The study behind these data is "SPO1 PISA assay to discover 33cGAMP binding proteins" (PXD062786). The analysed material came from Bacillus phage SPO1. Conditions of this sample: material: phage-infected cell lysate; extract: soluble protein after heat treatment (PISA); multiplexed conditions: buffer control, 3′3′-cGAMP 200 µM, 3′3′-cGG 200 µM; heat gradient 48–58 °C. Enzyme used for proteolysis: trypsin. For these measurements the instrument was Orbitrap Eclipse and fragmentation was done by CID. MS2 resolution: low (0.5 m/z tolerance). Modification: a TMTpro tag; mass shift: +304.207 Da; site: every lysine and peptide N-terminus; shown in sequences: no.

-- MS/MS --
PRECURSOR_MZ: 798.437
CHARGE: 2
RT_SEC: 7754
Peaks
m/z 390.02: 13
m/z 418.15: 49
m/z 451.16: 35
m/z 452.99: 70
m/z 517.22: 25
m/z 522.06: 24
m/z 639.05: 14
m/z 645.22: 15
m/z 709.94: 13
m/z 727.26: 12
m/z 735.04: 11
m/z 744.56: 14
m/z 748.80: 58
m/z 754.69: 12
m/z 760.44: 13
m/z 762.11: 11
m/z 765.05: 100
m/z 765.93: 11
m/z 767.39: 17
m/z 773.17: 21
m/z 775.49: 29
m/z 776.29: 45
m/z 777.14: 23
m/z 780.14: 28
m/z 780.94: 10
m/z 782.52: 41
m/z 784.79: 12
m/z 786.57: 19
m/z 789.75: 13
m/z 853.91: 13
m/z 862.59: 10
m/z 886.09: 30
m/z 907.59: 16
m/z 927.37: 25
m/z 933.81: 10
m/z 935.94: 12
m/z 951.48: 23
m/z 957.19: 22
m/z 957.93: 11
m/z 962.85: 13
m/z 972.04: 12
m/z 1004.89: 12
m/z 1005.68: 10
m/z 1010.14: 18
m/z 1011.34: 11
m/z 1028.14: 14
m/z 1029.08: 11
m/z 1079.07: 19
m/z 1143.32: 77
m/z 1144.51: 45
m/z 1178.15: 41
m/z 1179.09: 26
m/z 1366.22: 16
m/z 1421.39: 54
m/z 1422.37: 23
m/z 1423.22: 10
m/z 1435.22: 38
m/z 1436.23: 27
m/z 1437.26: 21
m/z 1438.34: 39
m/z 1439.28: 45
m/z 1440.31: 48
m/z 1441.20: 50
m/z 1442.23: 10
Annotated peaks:
a1: 390.02
b1: 418.15
y3: 452.99
b2: 517.22
y5: 639.05
b3: 645.22
y6: 709.94
b4: 773.17
b5: 886.09
b6: 957.19
y9: 1079.07
b8: 1143.32
b8 isotope: 1144.51
y10: 1178.15
y10 isotope: 1179.09
b10: 1421.39
b10 isotope: 1422.37
Sequence: LVQQLAADYDR
Posterior probability: 0.99
Other candidates: nothing close
Modified residues: only the fixed ones; Calculated monoisotopic mass: 1594.8640 Da; Cleavages seen: 8 of 10; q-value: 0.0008; Observed mass: 1594.859 Da